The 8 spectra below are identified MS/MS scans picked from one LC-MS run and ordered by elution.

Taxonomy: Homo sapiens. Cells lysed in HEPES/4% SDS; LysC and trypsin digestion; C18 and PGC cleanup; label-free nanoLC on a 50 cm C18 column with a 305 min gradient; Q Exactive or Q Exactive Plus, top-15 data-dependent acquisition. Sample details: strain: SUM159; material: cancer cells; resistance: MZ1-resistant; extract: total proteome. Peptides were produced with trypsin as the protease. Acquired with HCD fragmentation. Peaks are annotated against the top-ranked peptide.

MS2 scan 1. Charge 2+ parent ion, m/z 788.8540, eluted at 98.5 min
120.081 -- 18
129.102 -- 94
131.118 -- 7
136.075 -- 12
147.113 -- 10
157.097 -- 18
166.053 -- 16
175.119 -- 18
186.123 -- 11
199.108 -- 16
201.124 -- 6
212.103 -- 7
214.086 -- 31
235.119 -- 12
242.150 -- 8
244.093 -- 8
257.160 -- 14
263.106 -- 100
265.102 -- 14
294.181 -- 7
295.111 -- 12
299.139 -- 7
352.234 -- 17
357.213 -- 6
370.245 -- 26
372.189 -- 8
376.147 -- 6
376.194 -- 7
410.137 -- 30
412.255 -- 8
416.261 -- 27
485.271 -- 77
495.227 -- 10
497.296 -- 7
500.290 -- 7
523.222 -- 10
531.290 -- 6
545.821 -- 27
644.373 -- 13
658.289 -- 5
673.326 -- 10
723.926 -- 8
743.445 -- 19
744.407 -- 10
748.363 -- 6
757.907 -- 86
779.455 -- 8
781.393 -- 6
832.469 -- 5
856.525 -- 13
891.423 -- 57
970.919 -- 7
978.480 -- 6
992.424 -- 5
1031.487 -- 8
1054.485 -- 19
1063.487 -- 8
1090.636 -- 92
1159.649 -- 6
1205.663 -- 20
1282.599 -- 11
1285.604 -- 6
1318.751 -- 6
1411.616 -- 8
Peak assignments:
m/z 129.102: y1-H2O
m/z 891.423: y8
m/z 410.137: b3
m/z 1054.485: y9
m/z 120.081: immonium F
m/z 295.111: b2
m/z 136.075: immonium Y
m/z 1282.599: y11
m/z 495.227: a4
m/z 523.222: b4
m/z 147.113: y1
m/z 1411.616: y12-H2O
Rank 1: FM[Oxidation]DLYPC[Carbamidomethyl]SASELK - 90%
Mass error: -0.9 ppm; Cleavages seen: 5 of 12; Measured neutral mass: 1575.693 Da
Probably co-isolated: AGKLDPHLVLDQLR [z=2] - y1 175.119, b3 257.160, b4 370.245, y3 416.261, b5 485.271, y4 531.290, y5 644.373, y6 743.445, b8 832.469, y7 856.525, y9 1090.636, b11 1159.649, y10 1205.663, y11 1318.751

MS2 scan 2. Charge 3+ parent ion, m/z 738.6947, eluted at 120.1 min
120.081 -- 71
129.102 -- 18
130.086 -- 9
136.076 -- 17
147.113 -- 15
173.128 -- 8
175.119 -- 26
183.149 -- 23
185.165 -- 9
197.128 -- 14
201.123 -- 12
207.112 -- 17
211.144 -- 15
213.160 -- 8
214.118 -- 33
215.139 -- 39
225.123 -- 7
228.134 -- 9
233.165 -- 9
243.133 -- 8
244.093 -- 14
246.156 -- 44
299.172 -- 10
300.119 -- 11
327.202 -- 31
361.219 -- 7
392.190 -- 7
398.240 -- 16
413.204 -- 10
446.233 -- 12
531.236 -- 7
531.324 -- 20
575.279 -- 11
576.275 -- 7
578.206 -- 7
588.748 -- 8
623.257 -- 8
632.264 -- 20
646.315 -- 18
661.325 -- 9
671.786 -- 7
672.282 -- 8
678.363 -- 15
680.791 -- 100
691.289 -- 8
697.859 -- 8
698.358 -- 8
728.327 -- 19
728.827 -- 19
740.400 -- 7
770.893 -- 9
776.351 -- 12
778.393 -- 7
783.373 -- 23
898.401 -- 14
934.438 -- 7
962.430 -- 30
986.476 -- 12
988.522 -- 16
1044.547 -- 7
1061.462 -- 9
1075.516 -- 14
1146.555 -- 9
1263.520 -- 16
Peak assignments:
m/z 215.139: a2
m/z 962.430: b18-NH3^2
m/z 175.119: y1
m/z 531.324: y5
m/z 678.363: y6
m/z 986.476: y18^2
m/z 770.893: y14^2
m/z 243.133: b2
m/z 934.438: y17-NH3^2
m/z 361.219: y3
m/z 225.123: b2-H2O
Rank 1: ELSENTPHLSDEALM[Oxidation]GLSVR - 90%
Mass error: -0.5 ppm; Cleavages seen: 6 of 19; Measured neutral mass: 2213.062 Da

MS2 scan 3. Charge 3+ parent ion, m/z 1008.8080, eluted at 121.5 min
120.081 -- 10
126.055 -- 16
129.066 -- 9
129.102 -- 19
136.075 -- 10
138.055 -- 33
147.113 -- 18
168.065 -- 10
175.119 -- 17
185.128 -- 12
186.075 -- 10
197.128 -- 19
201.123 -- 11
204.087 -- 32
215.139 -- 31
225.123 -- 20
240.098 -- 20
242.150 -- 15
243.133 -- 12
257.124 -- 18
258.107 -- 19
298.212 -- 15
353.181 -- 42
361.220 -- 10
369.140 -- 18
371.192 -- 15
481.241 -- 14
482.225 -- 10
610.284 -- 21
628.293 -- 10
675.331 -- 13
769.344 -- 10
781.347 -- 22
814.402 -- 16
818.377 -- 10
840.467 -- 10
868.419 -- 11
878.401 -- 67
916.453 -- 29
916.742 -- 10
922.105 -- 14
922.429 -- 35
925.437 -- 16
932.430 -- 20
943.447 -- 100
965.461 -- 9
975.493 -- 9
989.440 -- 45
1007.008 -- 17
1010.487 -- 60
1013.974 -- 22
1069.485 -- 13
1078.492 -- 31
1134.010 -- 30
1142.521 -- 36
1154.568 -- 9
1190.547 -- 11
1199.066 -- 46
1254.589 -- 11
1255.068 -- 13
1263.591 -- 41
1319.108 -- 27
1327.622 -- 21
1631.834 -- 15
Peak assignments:
m/z 1199.066: y19^2
m/z 353.181: b3-H2O
m/z 1263.591: y20^2
m/z 1142.521: y18^2
m/z 215.139: a2
m/z 1078.492: y17^2
m/z 1134.010: y18-NH3^2
m/z 1319.108: y21-NH3^2
m/z 1013.974: y16^2
m/z 610.284: y9^2
m/z 1327.622: y21^2
m/z 932.430: y15^2
m/z 225.123: b2-H2O
m/z 129.102: y1-H2O
m/z 147.113: y1
m/z 371.192: b3
m/z 481.241: b4-H2O
m/z 1255.068: y20-NH3^2
m/z 1069.485: y17-H2O^2
m/z 243.133: b2
m/z 1254.589: y20-H2O^2
m/z 1190.547: y19-NH3^2
m/z 628.293: b5
m/z 818.377: y13^2
m/z 482.225: b4-NH3
m/z 136.075: immonium Y
Rank 1: ELQQELQEYEVVTESEKRDENWDK - 90%
Mass error: +0.8 ppm; Cleavages seen: 11 of 23; Measured neutral mass: 3023.402 Da

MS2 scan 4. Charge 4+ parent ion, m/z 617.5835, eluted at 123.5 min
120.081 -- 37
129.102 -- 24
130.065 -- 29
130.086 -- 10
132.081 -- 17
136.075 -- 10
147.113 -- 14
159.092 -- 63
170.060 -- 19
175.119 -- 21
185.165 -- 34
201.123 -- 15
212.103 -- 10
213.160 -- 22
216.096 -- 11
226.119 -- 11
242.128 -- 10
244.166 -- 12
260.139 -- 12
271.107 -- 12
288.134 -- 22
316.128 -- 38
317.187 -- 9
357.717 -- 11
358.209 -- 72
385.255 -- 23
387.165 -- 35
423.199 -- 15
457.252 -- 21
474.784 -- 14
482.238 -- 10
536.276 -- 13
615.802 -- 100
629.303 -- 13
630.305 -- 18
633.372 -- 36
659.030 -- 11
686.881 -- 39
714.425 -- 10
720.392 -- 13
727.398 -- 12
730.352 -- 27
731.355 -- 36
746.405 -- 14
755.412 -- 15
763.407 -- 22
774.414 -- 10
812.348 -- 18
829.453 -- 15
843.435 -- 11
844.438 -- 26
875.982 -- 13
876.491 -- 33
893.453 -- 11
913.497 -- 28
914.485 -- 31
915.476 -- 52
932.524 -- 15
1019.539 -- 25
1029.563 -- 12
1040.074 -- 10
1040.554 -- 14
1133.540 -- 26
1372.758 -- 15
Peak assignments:
m/z 159.092: immonium W
m/z 686.881: y12^2
m/z 120.081: immonium F
m/z 385.255: y3
m/z 288.134: b2
m/z 175.119: y1
m/z 755.412: y13^2
m/z 932.524: y16^2
m/z 829.453: y7
m/z 1372.758: y12
m/z 746.405: y13-H2O^2
m/z 875.982: y15^2
m/z 260.139: a2
m/z 727.398: y19^3
m/z 1029.563: y9
m/z 357.717: y6^2
m/z 714.425: y6
m/z 1040.074: y18^2
Rank 1: WTTSQLLQHPFVTVDSNKPIR - 99%
Mass error: +1.2 ppm; Cleavages seen: 11 of 20; Measured neutral mass: 2466.305 Da

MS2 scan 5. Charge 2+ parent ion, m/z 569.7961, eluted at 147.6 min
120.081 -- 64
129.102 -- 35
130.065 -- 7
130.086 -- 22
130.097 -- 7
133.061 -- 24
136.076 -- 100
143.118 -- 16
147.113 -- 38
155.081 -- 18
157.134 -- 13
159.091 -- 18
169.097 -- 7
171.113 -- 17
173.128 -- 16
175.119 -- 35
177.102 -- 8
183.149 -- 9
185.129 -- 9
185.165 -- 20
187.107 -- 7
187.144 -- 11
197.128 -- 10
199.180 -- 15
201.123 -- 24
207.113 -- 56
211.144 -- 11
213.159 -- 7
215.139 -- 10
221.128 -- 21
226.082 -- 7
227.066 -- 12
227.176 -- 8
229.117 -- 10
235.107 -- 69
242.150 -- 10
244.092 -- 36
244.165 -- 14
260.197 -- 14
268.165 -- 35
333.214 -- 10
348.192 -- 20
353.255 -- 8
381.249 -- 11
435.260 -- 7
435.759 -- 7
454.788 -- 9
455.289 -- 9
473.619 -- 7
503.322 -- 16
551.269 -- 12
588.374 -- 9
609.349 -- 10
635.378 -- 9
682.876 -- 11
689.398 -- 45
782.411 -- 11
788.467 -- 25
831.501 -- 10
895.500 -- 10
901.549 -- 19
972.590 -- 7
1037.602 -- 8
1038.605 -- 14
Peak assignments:
m/z 120.081: immonium F
m/z 147.113: y1
m/z 244.092: b2
m/z 129.102: y1-H2O
m/z 130.086: y1-NH3
m/z 260.197: y2
m/z 227.066: b2-NH3
m/z 782.411: y6
m/z 895.500: y7
m/z 831.501: y7-CH4SO
m/z 635.378: y5
m/z 226.082: b2-H2O
Rank 1: DQLM[Oxidation]FDLLK - 99%
Mass error: +3.2 ppm; Cleavages seen: 5 of 8; Measured neutral mass: 1137.578 Da
Probably co-isolated: YALVWGLSVK [z=2] - b2 235.107, y3 333.214, b3 348.192, y5 503.322, y6 689.398, y7 788.467, y8 901.549, y9 972.590

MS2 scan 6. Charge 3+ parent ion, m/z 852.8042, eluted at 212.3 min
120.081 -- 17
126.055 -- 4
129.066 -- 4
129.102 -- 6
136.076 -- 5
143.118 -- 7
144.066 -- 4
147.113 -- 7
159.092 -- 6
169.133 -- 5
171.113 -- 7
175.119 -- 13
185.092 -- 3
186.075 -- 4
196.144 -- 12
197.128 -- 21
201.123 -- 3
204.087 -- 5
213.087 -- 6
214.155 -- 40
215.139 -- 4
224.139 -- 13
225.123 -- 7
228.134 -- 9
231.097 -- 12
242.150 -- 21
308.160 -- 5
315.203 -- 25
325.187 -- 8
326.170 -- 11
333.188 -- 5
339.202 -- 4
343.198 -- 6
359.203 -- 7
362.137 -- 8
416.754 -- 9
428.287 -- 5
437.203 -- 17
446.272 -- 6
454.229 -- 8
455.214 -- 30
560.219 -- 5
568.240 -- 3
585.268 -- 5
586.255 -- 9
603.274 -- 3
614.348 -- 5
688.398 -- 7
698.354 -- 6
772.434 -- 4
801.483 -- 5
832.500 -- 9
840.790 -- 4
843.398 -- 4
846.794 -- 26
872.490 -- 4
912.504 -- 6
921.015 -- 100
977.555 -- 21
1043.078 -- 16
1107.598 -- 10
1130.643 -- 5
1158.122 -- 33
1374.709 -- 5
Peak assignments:
m/z 921.015: y17^2
m/z 214.155: a2
m/z 1158.122: y21^2
m/z 455.214: b4-NH3
m/z 846.794: parent-H2O^3
m/z 315.203: a3
m/z 197.128: int LT-H2O
m/z 977.555: y18^2
m/z 242.150: b2
m/z 1043.078: y19^2
m/z 175.119: y1
m/z 224.139: b2-H2O
m/z 231.097: int TE
m/z 326.170: b3-NH3
m/z 1107.598: y20^2
m/z 228.134: int LN
m/z 586.255: b5-NH3
m/z 416.754: y7^2
m/z 832.500: y7
m/z 362.137: int TEM
m/z 454.229: b4-H2O
m/z 325.187: b3-H2O
m/z 171.113: int LG
m/z 143.118: int LG-CO
m/z 225.123: b2-NH3
m/z 213.087: int TE-H2O
m/z 698.354: b6-H2O
m/z 912.504: y17-NH3^2
m/z 343.198: b3
m/z 585.268: b5-H2O
m/z 772.434: y14^2
m/z 129.066: int GA
m/z 215.139: int LT
m/z 872.490: y16^2
m/z 185.092: int PS
m/z 201.123: int SI
m/z 603.274: b5
Rank 1: QLTEMLPSILNQLGADSLTSLRR - 90%
Mass error: +6.5 ppm; Cleavages seen: 9 of 22; Measured neutral mass: 2555.391 Da

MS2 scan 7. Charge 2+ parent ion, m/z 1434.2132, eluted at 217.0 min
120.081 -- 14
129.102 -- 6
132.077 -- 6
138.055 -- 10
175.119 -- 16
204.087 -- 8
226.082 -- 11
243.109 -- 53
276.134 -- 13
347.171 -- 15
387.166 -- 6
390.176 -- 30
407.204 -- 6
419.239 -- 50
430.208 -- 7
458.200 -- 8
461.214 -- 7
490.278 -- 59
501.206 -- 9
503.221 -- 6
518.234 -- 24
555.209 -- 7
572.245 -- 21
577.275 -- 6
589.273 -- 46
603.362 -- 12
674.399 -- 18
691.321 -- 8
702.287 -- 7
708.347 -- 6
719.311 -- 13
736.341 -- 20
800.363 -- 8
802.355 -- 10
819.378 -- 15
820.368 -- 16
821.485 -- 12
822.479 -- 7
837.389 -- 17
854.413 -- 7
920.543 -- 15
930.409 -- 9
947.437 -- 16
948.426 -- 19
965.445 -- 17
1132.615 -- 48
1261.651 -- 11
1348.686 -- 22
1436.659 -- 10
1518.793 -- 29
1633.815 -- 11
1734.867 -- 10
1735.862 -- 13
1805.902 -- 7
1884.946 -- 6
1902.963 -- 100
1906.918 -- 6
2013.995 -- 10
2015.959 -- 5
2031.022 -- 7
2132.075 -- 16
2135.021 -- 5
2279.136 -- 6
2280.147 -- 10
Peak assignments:
m/z 1902.963: y18
m/z 490.278: y4
m/z 243.109: b2
m/z 419.239: y3
m/z 1132.615: y10
m/z 589.273: b5
m/z 390.176: b3
m/z 1518.793: y14
m/z 518.234: b4
m/z 1348.686: y12
m/z 572.245: b5-NH3
m/z 736.341: b6
m/z 948.426: b8-NH3
m/z 674.399: y6
m/z 965.445: b8
m/z 837.389: b7
m/z 947.437: b8-H2O
m/z 175.119: y1
m/z 820.368: b7-NH3
m/z 2132.075: y20
m/z 920.543: y8
m/z 347.171: int FQA
m/z 819.378: b7-H2O
m/z 120.081: immonium F
m/z 1735.862: y16+i
m/z 276.134: int QF
m/z 719.311: b6-NH3
m/z 603.362: y5
m/z 226.082: b2-NH3
m/z 1261.651: y11
m/z 1633.815: y15
m/z 1734.867: y16
m/z 2280.147: y21+i
m/z 2013.995: y19-NH3
m/z 501.206: b4-NH3
m/z 1805.902: y17
m/z 2031.022: y19
m/z 2279.136: y21
m/z 708.347: a6
m/z 1884.946: y18-H2O
Rank 1: NQFQAFTQPATDGLSEPDVFAIAPFR - 99%
Mass error: +6.7 ppm; Cleavages seen: 20 of 25; Measured neutral mass: 2866.412 Da

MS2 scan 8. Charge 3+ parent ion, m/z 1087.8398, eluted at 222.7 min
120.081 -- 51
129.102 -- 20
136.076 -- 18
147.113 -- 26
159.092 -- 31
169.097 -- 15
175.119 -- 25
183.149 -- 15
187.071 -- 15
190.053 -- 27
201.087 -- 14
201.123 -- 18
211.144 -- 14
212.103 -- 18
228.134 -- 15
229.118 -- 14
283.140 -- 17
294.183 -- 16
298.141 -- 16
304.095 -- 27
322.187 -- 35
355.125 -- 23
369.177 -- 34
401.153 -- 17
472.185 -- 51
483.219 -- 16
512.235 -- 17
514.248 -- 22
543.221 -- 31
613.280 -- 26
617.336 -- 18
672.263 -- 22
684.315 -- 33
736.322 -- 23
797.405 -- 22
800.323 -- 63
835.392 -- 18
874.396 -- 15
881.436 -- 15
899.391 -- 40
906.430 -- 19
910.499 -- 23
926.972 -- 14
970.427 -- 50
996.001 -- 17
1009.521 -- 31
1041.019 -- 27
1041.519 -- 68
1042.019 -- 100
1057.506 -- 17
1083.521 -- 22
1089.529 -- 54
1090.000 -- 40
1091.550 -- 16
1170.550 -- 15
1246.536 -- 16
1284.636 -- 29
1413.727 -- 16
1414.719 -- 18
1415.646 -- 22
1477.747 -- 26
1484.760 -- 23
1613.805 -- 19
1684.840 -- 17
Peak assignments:
m/z 800.323: y6
m/z 1089.529: b9
m/z 120.081: immonium F
m/z 970.427: y8
m/z 899.391: y7
m/z 1090.000: b19^2
m/z 322.187: y2
m/z 175.119: y1
m/z 736.322: y6-CH4SO
m/z 1083.521: y9
m/z 1415.646: y12
m/z 906.430: y8-CH4SO
m/z 835.392: y7-CH4SO
m/z 617.336: b5
m/z 1170.550: y10
m/z 874.396: b15^2
Rank 1: KM[Oxidation]DLIDLEDETIDAEVMNSLAVTM[Oxidation]DDFR - 90%
Mass error: +6.2 ppm; Cleavages seen: 11 of 27; Measured neutral mass: 3260.498 Da